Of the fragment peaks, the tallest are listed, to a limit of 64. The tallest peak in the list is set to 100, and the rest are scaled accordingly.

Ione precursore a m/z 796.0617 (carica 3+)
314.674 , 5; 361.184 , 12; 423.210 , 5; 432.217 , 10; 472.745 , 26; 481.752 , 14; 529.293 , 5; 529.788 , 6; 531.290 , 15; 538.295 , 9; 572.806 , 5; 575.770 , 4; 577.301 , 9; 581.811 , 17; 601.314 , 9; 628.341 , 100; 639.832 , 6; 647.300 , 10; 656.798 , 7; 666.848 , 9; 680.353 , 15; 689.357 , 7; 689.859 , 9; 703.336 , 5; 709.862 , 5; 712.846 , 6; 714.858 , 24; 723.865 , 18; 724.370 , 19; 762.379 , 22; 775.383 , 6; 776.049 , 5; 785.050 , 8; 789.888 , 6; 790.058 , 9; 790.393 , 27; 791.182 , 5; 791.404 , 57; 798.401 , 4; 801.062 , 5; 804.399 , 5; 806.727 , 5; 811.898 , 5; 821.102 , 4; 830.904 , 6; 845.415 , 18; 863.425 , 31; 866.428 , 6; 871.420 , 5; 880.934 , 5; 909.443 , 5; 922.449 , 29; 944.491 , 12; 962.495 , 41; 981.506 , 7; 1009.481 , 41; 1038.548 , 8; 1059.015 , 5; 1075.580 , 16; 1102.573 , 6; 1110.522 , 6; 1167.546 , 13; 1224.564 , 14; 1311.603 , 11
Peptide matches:
  K(+57.02)DLYANTVLSGGTSMYPGIADR (65%)
Measured neutral mass: 2385.163 Da
Marked peaks: 361.184 is y3, 531.290 is y5, 628.341 is y6, 314.674 is y6^2, 791.404 is y7, 922.449 is y8, 1009.481 is y9, 1110.522 is y10, 1167.546 is y11, 1224.564 is y12, 1311.603 is y13, 712.846 is y14^2, 577.301 is b4, 762.379 is b6, 863.425 is b7, 432.217 is b7^2, 962.495 is b8, 481.752 is b8^2, 1075.580 is b9, 538.295 is b9^2, 581.811 is b10^2, 689.357 is b13^2, 798.401 is b15^2, 575.770 is y11-NH3^2, 647.300 is y13-H2O^2, 804.399 is y16-NH3^2, 845.415 is b7-H2O, 423.210 is b7-H2O^2, 944.491 is b8-H2O, 472.745 is b8-H2O^2, 529.293 is b9-H2O^2, 529.788 is b9-NH3^2, 572.806 is b10-H2O^2, 601.314 is b11-H2O^2, 680.353 is b13-H2O^2, 723.865 is b14-H2O^2, 789.888 is b15-NH3^2, 871.420 is b16-NH3^2, 790.058 is precursor-H2O^3, 790.393 is precursor-NH3^3, 689.859 is b13^2 isotope, 724.370 is b14-H2O^2 isotope

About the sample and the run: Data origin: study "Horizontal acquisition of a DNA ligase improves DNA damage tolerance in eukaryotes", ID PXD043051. Biological source: Adineta vaga. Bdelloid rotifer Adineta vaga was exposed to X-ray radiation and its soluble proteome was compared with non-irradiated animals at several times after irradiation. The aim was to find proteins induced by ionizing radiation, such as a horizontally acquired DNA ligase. Digestion of the proteins employed trypsin. Mass spectrometer used: timsTOF Pro.